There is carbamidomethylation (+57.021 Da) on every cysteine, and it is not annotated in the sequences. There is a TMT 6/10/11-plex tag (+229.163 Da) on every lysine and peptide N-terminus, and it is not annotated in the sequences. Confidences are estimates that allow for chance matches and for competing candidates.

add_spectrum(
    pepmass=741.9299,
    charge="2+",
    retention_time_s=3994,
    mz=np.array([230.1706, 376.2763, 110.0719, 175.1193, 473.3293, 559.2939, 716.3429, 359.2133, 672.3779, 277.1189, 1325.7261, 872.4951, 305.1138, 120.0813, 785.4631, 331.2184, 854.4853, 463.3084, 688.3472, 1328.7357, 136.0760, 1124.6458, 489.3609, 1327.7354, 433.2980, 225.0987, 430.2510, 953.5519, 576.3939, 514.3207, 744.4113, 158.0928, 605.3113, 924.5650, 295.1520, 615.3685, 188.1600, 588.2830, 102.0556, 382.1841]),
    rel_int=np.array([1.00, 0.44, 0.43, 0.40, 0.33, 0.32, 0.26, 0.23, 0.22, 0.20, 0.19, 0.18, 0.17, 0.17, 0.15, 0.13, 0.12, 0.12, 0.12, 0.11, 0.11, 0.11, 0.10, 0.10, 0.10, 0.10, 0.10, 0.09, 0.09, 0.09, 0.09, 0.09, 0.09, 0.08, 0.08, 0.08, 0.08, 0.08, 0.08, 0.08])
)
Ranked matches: {"EAEILSVLSHR": 0.99}
Calculated mass: 1481.8405 Da
Precursor error: +3.2 ppm
Bonds covered: 7 of 10
From protein: Mitogen-activated protein kinase kinase kinase 20 (Map3k20, Q9ESL4)
Location: 53-63
Measured neutral mass: 1481.845 Da
Interpreted peaks:
- imm. E, 102.0556
- imm. H, 110.0719
- y1-17, 158.0928
- y1, 175.1193
- tag ion, 230.1706
- y2-17, 295.1520
- a1, 331.2184
- b1, 359.2133
- y3-17, 382.1841
- b2, 430.2510
- b3, 559.2939
- b4, 672.3779
- b5, 785.4631
- b6-18, 854.4853
- b6, 872.4951
- y8, 924.5650
- b7-18, 953.5519
- y10, 1124.6458

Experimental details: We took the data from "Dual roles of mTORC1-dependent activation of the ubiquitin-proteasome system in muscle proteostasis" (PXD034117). Origin (species): Mus musculus. Conditions of this sample: material: skeletal muscle. The digest was prepared with trypsin. The measurements were made on Q Exactive HF.